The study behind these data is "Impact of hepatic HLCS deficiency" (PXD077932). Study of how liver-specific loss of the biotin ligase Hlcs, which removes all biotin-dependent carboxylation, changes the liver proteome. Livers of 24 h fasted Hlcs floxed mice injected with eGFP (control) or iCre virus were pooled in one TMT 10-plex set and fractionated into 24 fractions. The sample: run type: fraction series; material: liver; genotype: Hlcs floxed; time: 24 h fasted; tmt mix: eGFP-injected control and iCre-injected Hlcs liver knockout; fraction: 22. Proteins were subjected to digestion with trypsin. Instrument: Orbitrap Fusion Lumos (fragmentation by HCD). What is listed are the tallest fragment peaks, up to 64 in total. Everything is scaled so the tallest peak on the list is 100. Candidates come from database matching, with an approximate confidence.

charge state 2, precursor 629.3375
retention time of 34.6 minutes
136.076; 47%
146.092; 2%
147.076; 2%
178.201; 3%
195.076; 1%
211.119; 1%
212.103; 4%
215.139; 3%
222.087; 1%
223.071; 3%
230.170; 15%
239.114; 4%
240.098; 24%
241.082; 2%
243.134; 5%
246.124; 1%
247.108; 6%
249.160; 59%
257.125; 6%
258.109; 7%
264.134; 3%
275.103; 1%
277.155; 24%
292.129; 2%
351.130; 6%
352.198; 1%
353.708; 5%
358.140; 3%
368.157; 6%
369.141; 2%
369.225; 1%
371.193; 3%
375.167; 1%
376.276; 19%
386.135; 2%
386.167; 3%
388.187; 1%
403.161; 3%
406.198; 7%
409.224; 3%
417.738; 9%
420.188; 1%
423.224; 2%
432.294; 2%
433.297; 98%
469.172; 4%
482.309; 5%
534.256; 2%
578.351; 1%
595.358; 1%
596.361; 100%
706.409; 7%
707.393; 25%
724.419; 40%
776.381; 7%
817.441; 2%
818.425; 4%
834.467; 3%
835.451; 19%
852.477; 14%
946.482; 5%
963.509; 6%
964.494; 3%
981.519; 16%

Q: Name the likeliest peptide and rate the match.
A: YLEQQYGK(+229.16) (confidence 0.99)

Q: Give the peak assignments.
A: 136.08 (Imm-Y), 215.14 (int(LE-CO)), 230.17 (intact tag), 240.10 (int(EQ-H2O)), 243.13 (int(LE)), 249.16 (a2), 257.13 (int(QQ)), 258.11 (int(EQ)), 264.13 (int(QY-CO)), 277.16 (b2), 292.13 (int(QY)), 368.16 (int(EQQ-H2O)), 371.19 (int(LEQ)), 376.28 (y1), 386.17 (int(EQQ)), 388.19 (b3-H2O), 406.20 (b3), 420.19 (int(QQY)), 433.30 (y2), 534.26 (b4), 578.35 (y3-H2O), 596.36 (y3), 706.41 (y4-H2O), 707.39 (y4-NH3), 724.42 (y4), 835.45 (y5-NH3), 852.48 (y5), 963.51 (y6-H2O), 964.49 (y6-NH3), 981.52 (y6)

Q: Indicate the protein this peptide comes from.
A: Solute carrier organic anion transporter family member 1A1 (Slco1a1, Q9QXZ6), residues 342 to 349; it is shared, with other genes numbering 3.

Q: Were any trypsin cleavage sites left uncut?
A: No, none.